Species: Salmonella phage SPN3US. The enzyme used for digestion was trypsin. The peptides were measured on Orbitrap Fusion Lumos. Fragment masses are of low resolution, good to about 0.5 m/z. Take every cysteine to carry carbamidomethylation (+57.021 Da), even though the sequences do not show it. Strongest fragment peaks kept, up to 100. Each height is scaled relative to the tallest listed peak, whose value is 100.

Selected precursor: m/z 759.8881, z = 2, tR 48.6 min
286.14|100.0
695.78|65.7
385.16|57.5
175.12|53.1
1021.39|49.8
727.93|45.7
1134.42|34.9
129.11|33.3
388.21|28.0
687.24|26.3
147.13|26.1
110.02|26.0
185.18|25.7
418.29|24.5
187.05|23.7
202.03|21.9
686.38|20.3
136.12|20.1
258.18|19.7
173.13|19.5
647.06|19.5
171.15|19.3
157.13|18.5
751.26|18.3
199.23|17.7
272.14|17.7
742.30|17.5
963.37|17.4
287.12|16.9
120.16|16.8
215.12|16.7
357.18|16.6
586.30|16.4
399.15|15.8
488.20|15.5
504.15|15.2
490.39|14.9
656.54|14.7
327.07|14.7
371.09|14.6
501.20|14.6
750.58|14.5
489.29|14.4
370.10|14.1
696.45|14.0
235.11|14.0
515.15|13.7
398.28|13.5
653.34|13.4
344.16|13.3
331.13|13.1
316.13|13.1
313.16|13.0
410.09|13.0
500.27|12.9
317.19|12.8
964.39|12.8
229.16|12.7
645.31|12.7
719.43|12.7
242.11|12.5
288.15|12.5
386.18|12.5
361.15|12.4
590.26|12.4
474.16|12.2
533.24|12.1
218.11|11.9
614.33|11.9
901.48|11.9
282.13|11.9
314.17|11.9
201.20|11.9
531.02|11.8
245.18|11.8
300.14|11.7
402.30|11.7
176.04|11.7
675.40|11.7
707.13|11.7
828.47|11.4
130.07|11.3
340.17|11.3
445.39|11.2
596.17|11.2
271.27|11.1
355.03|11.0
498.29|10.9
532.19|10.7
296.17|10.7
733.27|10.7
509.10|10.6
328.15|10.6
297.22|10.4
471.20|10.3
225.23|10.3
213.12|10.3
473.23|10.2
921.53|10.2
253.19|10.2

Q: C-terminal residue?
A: Lysine, symbol K.

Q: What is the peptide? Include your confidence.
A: ADVVIGDNTTDSIAK, probability 99%

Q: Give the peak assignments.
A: y1-H2O at 129.11; y1 at 147.13; b2 at 187.05; y2 at 218.11; a3 at 258.18; b3 at 286.14; y3-H2O at 313.16; y3 at 331.13; a4 at 357.18; b4 at 385.16; b4 isotope at 386.18; y4 at 418.29; b5 at 498.29; y5 at 533.24; y9 at 964.39; y10 at 1021.39; y11 at 1134.42